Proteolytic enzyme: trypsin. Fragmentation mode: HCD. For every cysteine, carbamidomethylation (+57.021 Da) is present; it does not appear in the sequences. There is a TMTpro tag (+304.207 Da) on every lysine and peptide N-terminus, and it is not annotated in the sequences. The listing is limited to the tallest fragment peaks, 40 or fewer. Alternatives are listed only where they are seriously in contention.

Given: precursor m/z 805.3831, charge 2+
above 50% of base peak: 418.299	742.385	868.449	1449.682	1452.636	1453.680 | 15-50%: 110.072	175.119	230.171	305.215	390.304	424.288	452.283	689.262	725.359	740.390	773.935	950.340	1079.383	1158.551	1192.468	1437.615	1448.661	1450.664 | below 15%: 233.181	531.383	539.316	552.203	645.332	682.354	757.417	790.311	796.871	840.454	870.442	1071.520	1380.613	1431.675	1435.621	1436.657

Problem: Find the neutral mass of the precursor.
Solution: From (m/z − 1.00728) × 2 we get 1608.752 Da.

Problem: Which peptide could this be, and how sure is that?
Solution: IIECTHCGCR
Chance of being right: 99%

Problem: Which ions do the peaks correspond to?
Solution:
  110.072 imm H
  175.119 y1
  305.215 intact tag
  390.304 a1
  418.299 b1
  531.383 b2
  552.203 y4
  689.262 y5
  790.311 y6
  796.871 p-NH3++
  950.340 y7
  1079.383 y8
  1192.468 y9
Looks chimeric with: FSSNQPPAAGSSR/2 at m/z 805.41, with b2 539.316, y7 645.332, b4 740.390, y8 742.385, b5 868.449, y9 870.442, y11 1071.520, y12 1158.551